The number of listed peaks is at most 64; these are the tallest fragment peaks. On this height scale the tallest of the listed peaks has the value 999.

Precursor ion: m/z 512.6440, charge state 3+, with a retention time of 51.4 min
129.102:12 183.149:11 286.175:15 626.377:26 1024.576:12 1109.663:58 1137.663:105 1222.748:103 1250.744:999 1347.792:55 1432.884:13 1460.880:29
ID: GVARHISRFILPIG
Confidence: 90%
Calculated monoisotopic mass: 1534.9096 Da
Mass error: +0.4 ppm
Backbone bonds with an ion: 5 of 13
Protein match: Neutral amino acid transporter B(0) (SLC1A5, Q95JC7)
Protein's organism: Bos taurus
Peak identities:
mz,ion
129.102,a2
286.175,y3
1024.576,b9
1109.663,a10
1137.663,b10
1222.748,a11
1250.744,b11
1347.792,b12
1432.884,a13
1460.880,b13

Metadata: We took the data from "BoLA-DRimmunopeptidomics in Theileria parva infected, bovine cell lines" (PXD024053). Material from Bos taurus was analysed. Enzyme field: none; sample not digested.